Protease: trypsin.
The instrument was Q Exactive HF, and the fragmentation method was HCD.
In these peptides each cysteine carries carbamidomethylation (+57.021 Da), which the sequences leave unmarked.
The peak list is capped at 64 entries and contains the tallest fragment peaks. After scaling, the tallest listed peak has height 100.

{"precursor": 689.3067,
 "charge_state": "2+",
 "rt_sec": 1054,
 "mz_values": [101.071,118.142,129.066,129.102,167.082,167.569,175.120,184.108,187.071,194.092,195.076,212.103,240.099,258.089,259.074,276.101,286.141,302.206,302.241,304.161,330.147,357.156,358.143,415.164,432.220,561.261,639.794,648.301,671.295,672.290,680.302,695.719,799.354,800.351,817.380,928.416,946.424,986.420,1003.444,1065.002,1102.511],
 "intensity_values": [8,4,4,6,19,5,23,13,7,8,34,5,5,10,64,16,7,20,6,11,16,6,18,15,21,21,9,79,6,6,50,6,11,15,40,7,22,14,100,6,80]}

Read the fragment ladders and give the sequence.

The precursor is at m/z 689.3067, its charge is 2+, and its neutral mass is 1376.599 Da.

y series, C-terminal end first, starting from the mass of water plus a proton (19.018):
y1 175.120: +156.102 = R
y2 304.161: +129.041 = E
y3 432.220: +128.059 = Q
y4 561.261: +129.041 = E
y6 817.380: +256.119 = maybe Q + Q
y7 946.424: +129.044 = E
y8 1003.444: +57.020 = G
y9 1102.511: +99.067 = V
The last y ion falls 275.10 short of MH+, which corresponds to a gap (could be M(+15.99) + Q, in either order)

Result: (275.10 Da)VGE(256.119 Da)EQER, incomplete where a mass is shown.

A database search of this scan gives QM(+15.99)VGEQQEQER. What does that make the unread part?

275.10: QM(+15.99), 275.094 by calculation
256.119: QQ, 256.117 by calculation
Its calculated mass is 1376.599 Da, and the precursor gives 1376.599.

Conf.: 99%
Fragment matches: 101.071 = a1, 175.120 = y1, 187.071 = internal GE, 212.103 = b2-CH4SO, 258.089 = b2-H2O, 259.074 = b2-NH3, 276.101 = b2, 286.141 = internal VGE, 304.161 = y2, 357.156 = b3-H2O, 358.143 = b3-NH3, 415.164 = b4-NH3, 432.220 = y3, 561.261 = y4, 672.290 = y5-NH3, 680.302 = prec-H2O(2+), 800.351 = y6-NH3, 817.380 = y6, 928.416 = y7-H2O, 946.424 = y7, 986.420 = y8-NH3, 1003.444 = y8, 1102.511 = y9